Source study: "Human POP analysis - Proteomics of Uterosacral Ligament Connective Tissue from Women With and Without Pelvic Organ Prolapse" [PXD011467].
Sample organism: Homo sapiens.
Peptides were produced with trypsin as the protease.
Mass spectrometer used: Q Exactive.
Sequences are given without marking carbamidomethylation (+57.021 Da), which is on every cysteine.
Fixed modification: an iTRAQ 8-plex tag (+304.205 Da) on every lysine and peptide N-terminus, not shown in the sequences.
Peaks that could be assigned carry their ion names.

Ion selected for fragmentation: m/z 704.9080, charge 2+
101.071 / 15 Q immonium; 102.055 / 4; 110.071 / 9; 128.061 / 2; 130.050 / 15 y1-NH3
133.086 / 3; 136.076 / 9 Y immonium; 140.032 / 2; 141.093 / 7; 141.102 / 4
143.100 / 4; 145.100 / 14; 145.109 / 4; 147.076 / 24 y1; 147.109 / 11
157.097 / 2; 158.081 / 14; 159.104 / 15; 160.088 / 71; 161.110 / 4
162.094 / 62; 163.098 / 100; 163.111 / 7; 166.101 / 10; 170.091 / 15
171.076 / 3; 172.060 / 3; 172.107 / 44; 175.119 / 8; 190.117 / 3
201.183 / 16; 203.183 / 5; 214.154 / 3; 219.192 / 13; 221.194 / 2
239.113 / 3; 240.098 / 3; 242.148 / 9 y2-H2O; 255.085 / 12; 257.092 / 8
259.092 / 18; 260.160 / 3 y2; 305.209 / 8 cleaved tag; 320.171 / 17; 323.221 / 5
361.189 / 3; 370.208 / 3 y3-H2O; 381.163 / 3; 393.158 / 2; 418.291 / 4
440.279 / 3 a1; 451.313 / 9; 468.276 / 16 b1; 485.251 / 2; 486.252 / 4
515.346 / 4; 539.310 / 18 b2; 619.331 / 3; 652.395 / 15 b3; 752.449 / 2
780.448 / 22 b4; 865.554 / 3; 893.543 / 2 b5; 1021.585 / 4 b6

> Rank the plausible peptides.
YALQLQQIQ
Estimated probability: 0.99
Close rivals: n/a

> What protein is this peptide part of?
Keratin, type I cytoskeletal 13 (KRT13, P13646), residues 356 to 364.

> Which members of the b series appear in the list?
b1, b2, b3, b4, b5 and b6.

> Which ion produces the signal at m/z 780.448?
m/z 780.448 corresponds to b4, i.e. the first 4 residues (YALQ), charge 1+.

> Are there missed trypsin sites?
Missed sites: 0.